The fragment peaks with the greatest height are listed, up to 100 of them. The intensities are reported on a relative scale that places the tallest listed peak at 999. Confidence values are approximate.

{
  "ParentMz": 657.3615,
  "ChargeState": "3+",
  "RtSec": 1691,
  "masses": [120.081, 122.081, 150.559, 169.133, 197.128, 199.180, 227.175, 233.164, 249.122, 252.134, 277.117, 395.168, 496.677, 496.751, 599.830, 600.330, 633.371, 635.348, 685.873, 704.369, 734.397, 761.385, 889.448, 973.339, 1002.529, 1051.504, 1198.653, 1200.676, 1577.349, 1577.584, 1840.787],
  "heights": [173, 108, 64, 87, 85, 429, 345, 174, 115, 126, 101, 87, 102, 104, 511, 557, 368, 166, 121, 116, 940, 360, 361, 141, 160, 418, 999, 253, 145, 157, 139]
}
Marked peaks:
imm F	120.08
int(PV-CO)	169.13
int(PV)	197.13
a2	199.18
b2	227.18
int(FE-CO)	249.12
int(FE)	277.12
y11++	599.83
y11++ 13C	600.33
y12++	635.35
y13++	685.87
y6	704.37
y14++	734.40
y7	761.39
y8	889.45
y9	1002.53
y11	1198.65
Suggested sequence: LIFEPTAPVLQGDSAQKR
Chance of being right: 0.99
Mods: none | Chemical formula: C88H144N24O27 | Calculated monoisotopic mass: 1969.0633 Da | Explained intensity: 70% | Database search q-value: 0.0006 | From protein: EF-hand domain-containing protein (SS50377_14016, V6LP63) | Residues: 173-190 | Species: Spironucleus salmonicida | Observed mass: 1969.063 Da

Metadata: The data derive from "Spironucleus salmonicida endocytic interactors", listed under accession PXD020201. Organism(s): Spironucleus salmonicida. Peptides were generated by digestion with trypsin. Measurements were performed with Orbitrap Fusion Lumos as the instrument.